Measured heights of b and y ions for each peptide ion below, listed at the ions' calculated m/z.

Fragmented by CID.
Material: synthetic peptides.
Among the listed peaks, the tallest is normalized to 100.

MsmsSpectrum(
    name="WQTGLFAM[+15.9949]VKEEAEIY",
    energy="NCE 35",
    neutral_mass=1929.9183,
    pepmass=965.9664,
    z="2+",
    data=[(295.17,2.17,"y2"),(315.15,4.86,"b2"),(416.19,3.14,"b3"),(424.21,1.50,"y3"),(473.21,2.02,"b4"),(495.24,1.95,"y4"),(564.27,1.65,"y9^2"),(586.30,5.92,"b5"),(624.29,4.85,"y5"),(654.33,2.83,"b11^2"),(673.32,3.18,"y11^2"),(718.85,10.39,"b12^2"),(733.37,8.47,"b6"),(753.33,4.46,"y6"),(754.37,11.11,"b13^2"),(758.37,4.61,"y13^2"),(804.40,15.21,"b7"),(808.90,1.10,"y14^2"),(818.89,67.09,"b14^2"),(872.93,9.95,"y15^2"),(875.43,100.00,"b15^2"),(881.43,18.19,"y7"),(951.44,10.56,"b8"),(980.49,2.75,"y8"),(1050.51,10.86,"b9"),(1127.53,6.41,"y9"),(1178.60,3.25,"b10"),(1198.57,10.52,"y10"),(1307.65,3.96,"b11"),(1345.63,7.63,"y11"),(1436.69,10.79,"b12"),(1458.72,2.63,"y12"),(1507.72,8.45,"b13"),(1515.74,3.49,"y13"),(1616.79,3.77,"y14"),(1636.77,2.42,"b14"),(1749.85,0.32,"b15")]
)

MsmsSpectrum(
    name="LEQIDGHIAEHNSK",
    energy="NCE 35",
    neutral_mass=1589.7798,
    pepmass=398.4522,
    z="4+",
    data=[(147.11,1.09,"y1"),(162.42,0.08,"y4^3"),(205.43,3.17,"y5^3"),(229.11,3.24,"y6^3"),(234.14,1.20,"y2"),(243.13,54.93,"y4^2"),(243.13,54.93,"b2"),(266.81,2.07,"y7^3"),(312.49,3.08,"y8^3"),(331.50,100.00,"y9^3"),(343.17,6.79,"y6^2"),(348.19,5.54,"y3"),(369.84,14.73,"y10^3"),(371.19,8.77,"b3"),(399.71,0.13,"y7^2"),(407.54,18.19,"y11^3"),(415.21,3.50,"b11^3"),(450.22,76.37,"y12^3"),(453.22,3.05,"b12^3"),(453.74,3.05,"b8^2"),(468.24,9.65,"y8^2"),(484.28,2.74,"b4"),(485.25,4.64,"y4"),(489.26,3.05,"b9^2"),(493.24,12.99,"y13^3"),(496.75,37.26,"y9^2"),(553.78,1.18,"b10^2"),(554.26,61.43,"y10^2"),(599.30,10.13,"b5"),(610.80,24.39,"y11^2"),(614.29,4.53,"y5"),(622.31,0.62,"b11^2"),(656.33,0.03,"b6"),(674.83,0.07,"y12^2"),(679.33,0.20,"b12^2"),(685.33,6.87,"y6"),(793.38,0.35,"b7"),(798.41,1.34,"y7"),(935.47,0.05,"y8"),(977.51,0.34,"b9")]
)

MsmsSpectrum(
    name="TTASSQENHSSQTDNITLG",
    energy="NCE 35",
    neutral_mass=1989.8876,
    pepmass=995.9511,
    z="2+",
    data=[(290.17,0.68,"y3"),(361.17,0.35,"b4"),(403.26,2.18,"y4"),(448.20,0.07,"b5"),(517.30,1.46,"y5"),(522.22,0.28,"b10^2"),(576.26,0.81,"b6"),(632.33,1.30,"y6"),(643.80,0.17,"y12^2"),(680.29,0.82,"b13^2"),(705.30,0.97,"b7"),(708.32,0.06,"y13^2"),(733.37,3.05,"y7"),(737.81,2.37,"b14^2"),(772.35,1.22,"y14^2"),(819.35,2.57,"b8"),(859.38,1.95,"y16^2"),(861.43,3.43,"y8"),(894.90,4.68,"y17^2"),(948.46,0.82,"y9"),(956.41,3.27,"b9"),(958.44,100.00,"b18^2"),(1035.50,1.16,"y10"),(1043.44,1.89,"b10"),(1130.47,3.87,"b11"),(1172.55,1.72,"y11"),(1258.53,11.81,"b12"),(1286.60,2.32,"y12"),(1359.58,7.71,"b13"),(1415.64,2.24,"y13"),(1474.60,8.70,"b14"),(1543.70,0.78,"y14"),(1588.65,5.09,"b15"),(1630.73,0.41,"y15"),(1701.73,11.24,"b16"),(1717.76,0.43,"y16"),(1788.80,0.05,"y17")]
)

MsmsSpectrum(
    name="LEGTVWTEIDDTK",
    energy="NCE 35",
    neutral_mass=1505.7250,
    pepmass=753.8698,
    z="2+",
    data=[(243.13,5.56,"b2"),(248.16,4.93,"y2"),(300.16,3.35,"b3"),(363.19,3.28,"y3"),(401.20,3.72,"b4"),(411.20,0.23,"y7^2"),(478.21,9.65,"y4"),(500.27,11.77,"b5"),(504.24,0.16,"y8^2"),(553.77,1.35,"y9^2"),(591.30,8.53,"y5"),(604.30,0.53,"y10^2"),(632.81,3.13,"y11^2"),(686.35,7.67,"b6"),(697.33,3.03,"y12^2"),(720.34,14.01,"y6"),(787.40,1.97,"b7"),(821.39,32.40,"y7"),(916.44,3.03,"b8"),(1007.47,100.00,"y8"),(1029.53,3.44,"b9"),(1106.54,25.51,"y9"),(1144.55,5.68,"b10"),(1207.58,4.05,"y10"),(1259.58,10.38,"b11"),(1264.61,32.67,"y11"),(1360.63,1.25,"b12"),(1393.65,0.79,"y12")]
)

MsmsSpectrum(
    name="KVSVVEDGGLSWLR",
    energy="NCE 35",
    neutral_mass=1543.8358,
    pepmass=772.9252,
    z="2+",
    data=[(228.17,2.56,"b2"),(288.20,11.90,"y2"),(315.20,4.35,"b3"),(379.21,3.77,"b7^2"),(414.27,9.38,"b4"),(436.23,1.40,"b9^2"),(452.24,2.95,"y8^2"),(474.28,10.88,"y3"),(513.34,18.76,"b5"),(536.29,2.68,"b11^2"),(561.31,19.93,"y4"),(566.29,2.03,"y10^2"),(615.83,3.89,"y11^2"),(629.33,6.21,"b12^2"),(642.38,18.84,"b6"),(659.34,7.54,"y12^2"),(674.40,11.46,"y5"),(708.88,19.26,"y13^2"),(731.42,23.89,"y6"),(757.41,66.60,"b7"),(788.44,92.14,"y7"),(814.43,7.44,"b8"),(871.45,6.12,"b9"),(903.47,68.36,"y8"),(984.54,11.27,"b10"),(1032.51,100.00,"y9"),(1071.57,6.00,"b11"),(1131.58,89.01,"y10"),(1230.65,19.10,"y11"),(1257.65,8.12,"b12"),(1317.68,73.29,"y12"),(1370.73,10.11,"b13"),(1416.75,26.07,"y13")]
)

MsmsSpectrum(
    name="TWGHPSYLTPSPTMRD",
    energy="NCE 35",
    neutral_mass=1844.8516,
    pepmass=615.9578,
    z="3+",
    data=[(211.10,0.90,"y3^2"),(288.13,2.96,"b2"),(290.14,1.39,"b5^2"),(290.15,1.39,"y2"),(310.15,11.49,"y5^2"),(333.65,0.57,"b6^2"),(345.16,5.50,"b3"),(353.66,2.80,"y6^2"),(402.19,100.00,"y7^2"),(415.19,2.30,"b7^2"),(421.19,1.88,"y3"),(452.71,16.08,"y8^2"),(471.73,9.61,"b8^2"),(482.21,5.45,"b4"),(509.26,5.68,"y9^2"),(522.23,74.27,"y4"),(522.25,74.27,"b9^2"),(570.78,11.74,"b10^2"),(579.27,4.84,"b5"),(590.79,4.33,"y10^2"),(619.29,5.44,"y5"),(634.30,1.06,"y11^2"),(662.82,1.39,"b12^2"),(666.30,1.99,"b6"),(682.83,3.63,"y12^2"),(706.32,12.21,"y6"),(713.34,4.16,"b13^2"),(751.36,3.49,"y13^2"),(779.87,6.98,"y14^2"),(803.37,68.60,"y7"),(829.36,3.94,"b7"),(904.42,4.32,"y8"),(942.45,10.06,"b8"),(1017.50,1.37,"y9"),(1043.49,40.14,"b9"),(1227.58,1.58,"b11")]
)

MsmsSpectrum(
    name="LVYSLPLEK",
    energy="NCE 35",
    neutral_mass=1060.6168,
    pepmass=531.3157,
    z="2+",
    data=[(213.16,22.66,"b2"),(276.16,0.23,"y2"),(300.19,0.08,"y5^2"),(343.71,0.01,"y6^2"),(376.22,4.83,"b3"),(389.24,0.31,"y3"),(425.24,11.82,"y7^2"),(463.26,3.08,"b4"),(474.77,0.73,"y8^2"),(486.29,13.71,"y4"),(576.34,4.73,"b5"),(599.38,5.60,"y5"),(673.39,0.13,"b6"),(686.41,13.06,"y6"),(786.48,0.23,"b7"),(849.47,100.00,"y7"),(915.52,0.95,"b8"),(948.54,1.22,"y8")]
)

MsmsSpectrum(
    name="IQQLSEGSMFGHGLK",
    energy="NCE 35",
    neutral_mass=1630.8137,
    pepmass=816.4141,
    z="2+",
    data=[(242.15,4.64,"b2"),(260.20,4.06,"y2"),(317.22,15.81,"y3"),(370.21,23.24,"b3"),(395.21,2.13,"y7^2"),(454.28,10.37,"y4"),(467.23,4.60,"y9^2"),(483.29,12.19,"b4"),(511.30,16.22,"y5"),(570.32,10.06,"b5"),(575.27,3.05,"y11^2"),(631.81,3.04,"y12^2"),(658.31,28.93,"b12^2"),(658.37,28.93,"y6"),(686.82,61.04,"b13^2"),(695.84,41.77,"y13^2"),(699.37,11.64,"b6"),(743.36,18.19,"b14^2"),(756.39,8.00,"b7"),(759.87,14.76,"y14^2"),(789.41,30.88,"y7"),(843.42,15.77,"b8"),(876.44,17.27,"y8"),(933.46,54.15,"y9"),(974.46,2.76,"b9"),(1062.50,31.37,"y10"),(1121.53,6.65,"b10"),(1149.54,100.00,"y11"),(1178.55,5.51,"b11"),(1262.62,41.63,"y12"),(1315.61,20.51,"b12"),(1372.63,11.32,"b13"),(1390.68,32.45,"y13"),(1485.72,9.76,"b14")]
)

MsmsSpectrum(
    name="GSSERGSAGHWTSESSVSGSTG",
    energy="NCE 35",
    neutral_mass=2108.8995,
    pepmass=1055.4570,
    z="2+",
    data=[(321.14,0.84,"y4"),(361.14,1.21,"b4"),(408.17,5.53,"y5"),(507.24,7.46,"y6"),(517.24,10.68,"b5"),(556.75,11.23,"b11^2"),(574.26,0.97,"b6"),(594.27,9.36,"y7"),(607.27,0.54,"b12^2"),(650.79,11.41,"b13^2"),(661.29,7.96,"y13^2"),(661.29,7.96,"b7"),(681.30,15.12,"y8"),(715.31,13.42,"b14^2"),(725.32,1.25,"y15^2"),(732.33,29.96,"b8"),(758.82,12.00,"b15^2"),(789.35,23.99,"b9"),(797.34,10.02,"y17^2"),(802.34,19.02,"b16^2"),(810.35,4.30,"y9"),(851.87,52.93,"b17^2"),(875.39,33.11,"y18^2"),(895.39,46.92,"b18^2"),(897.38,15.75,"y10"),(923.90,31.81,"b19^2"),(926.41,100.00,"b10"),(939.91,3.36,"y19^2"),(967.42,87.84,"b20^2"),(983.43,21.44,"y20^2"),(998.43,11.94,"y11"),(1017.94,50.24,"b21^2"),(1026.95,3.00,"y21^2"),(1112.49,92.63,"b11"),(1184.51,20.29,"y12"),(1213.53,36.82,"b12"),(1300.57,7.79,"b13"),(1321.57,9.20,"y13"),(1378.59,16.09,"y14"),(1429.61,55.03,"b14"),(1449.62,7.88,"y15"),(1516.64,9.67,"b15"),(1536.66,1.26,"y16"),(1593.68,9.56,"y17"),(1603.67,5.15,"b16"),(1702.74,10.10,"b17")]
)

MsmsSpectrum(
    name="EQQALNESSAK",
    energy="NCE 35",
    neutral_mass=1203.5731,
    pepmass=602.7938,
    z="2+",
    data=[(218.15,1.82,"y2"),(258.11,3.60,"b2"),(261.13,0.08,"y5^2"),(305.18,8.76,"y3"),(318.15,0.26,"y6^2"),(386.17,2.46,"b3"),(392.21,17.63,"y4"),(410.21,0.53,"y8^2"),(457.20,7.62,"b4"),(474.24,22.53,"y9^2"),(521.26,21.92,"y5"),(538.27,2.01,"y10^2"),(570.29,17.54,"b5"),(635.30,100.00,"y6"),(684.33,1.23,"b6"),(748.38,49.54,"y7"),(813.37,1.26,"b7"),(819.42,38.04,"y8"),(900.41,0.73,"b8"),(947.48,18.46,"y9"),(987.44,0.40,"b9"),(1058.47,0.66,"b10"),(1075.54,0.11,"y10")]
)

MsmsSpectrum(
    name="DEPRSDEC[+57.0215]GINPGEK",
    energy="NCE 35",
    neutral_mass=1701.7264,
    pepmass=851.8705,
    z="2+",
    data=[(245.08,0.02,"b2"),(276.16,0.33,"y2"),(333.18,1.10,"y3"),(342.13,0.13,"b3"),(430.23,18.01,"y4"),(495.19,0.05,"b8^2"),(498.23,0.51,"b4"),(502.23,0.04,"y9^2"),(523.70,0.06,"b9^2"),(544.27,5.56,"y5"),(580.24,0.22,"b10^2"),(585.26,2.60,"b5"),(603.26,0.46,"y11^2"),(637.26,0.41,"b11^2"),(657.36,1.20,"y6"),(681.31,0.69,"y12^2"),(685.79,0.32,"b12^2"),(700.29,7.89,"b6"),(714.30,2.97,"b13^2"),(714.38,2.97,"y7"),(729.84,100.00,"y13^2"),(778.82,1.85,"b14^2"),(794.36,53.17,"y14^2"),(829.33,4.52,"b7"),(874.41,3.88,"y8"),(989.36,1.22,"b8"),(1003.45,8.45,"y9"),(1046.38,1.94,"b9"),(1118.48,0.48,"y10"),(1159.47,12.16,"b10"),(1205.51,1.64,"y11"),(1273.51,26.34,"b11"),(1361.61,0.08,"y12"),(1370.56,0.10,"b12"),(1427.59,1.51,"b13"),(1458.66,0.25,"y13"),(1556.63,3.82,"b14")]
)

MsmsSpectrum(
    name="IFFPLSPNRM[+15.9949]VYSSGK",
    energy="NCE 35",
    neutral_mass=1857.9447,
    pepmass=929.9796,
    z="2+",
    data=[(261.16,0.60,"b2"),(291.17,4.41,"y3"),(378.20,13.96,"y4"),(408.23,3.81,"b3"),(472.24,1.31,"y8^2"),(505.28,4.17,"b4"),(529.26,0.67,"y9^2"),(536.80,1.28,"b9^2"),(541.26,16.52,"y5"),(577.78,1.49,"y10^2"),(610.32,1.79,"b10^2"),(618.36,3.04,"b5"),(621.30,10.08,"y11^2"),(640.33,5.23,"y6"),(659.85,2.48,"b11^2"),(677.84,1.16,"y12^2"),(705.40,9.80,"b6"),(726.37,100.00,"y13^2"),(741.38,5.96,"b12^2"),(784.90,5.57,"b13^2"),(787.37,3.47,"y7"),(799.90,56.59,"y14^2"),(802.45,4.96,"b7"),(828.42,1.01,"b14^2"),(873.44,15.05,"y15^2"),(916.49,2.19,"b8"),(943.47,1.92,"y8"),(1057.51,2.25,"y9"),(1072.59,6.74,"b9"),(1154.56,23.54,"y10"),(1219.63,4.46,"b10"),(1241.59,16.63,"y11"),(1318.70,19.42,"b11"),(1354.68,2.94,"y12"),(1451.73,18.43,"y13"),(1481.76,19.38,"b12"),(1568.79,10.69,"b13"),(1598.80,2.72,"y14"),(1655.83,6.45,"b14"),(1712.85,5.08,"b15")]
)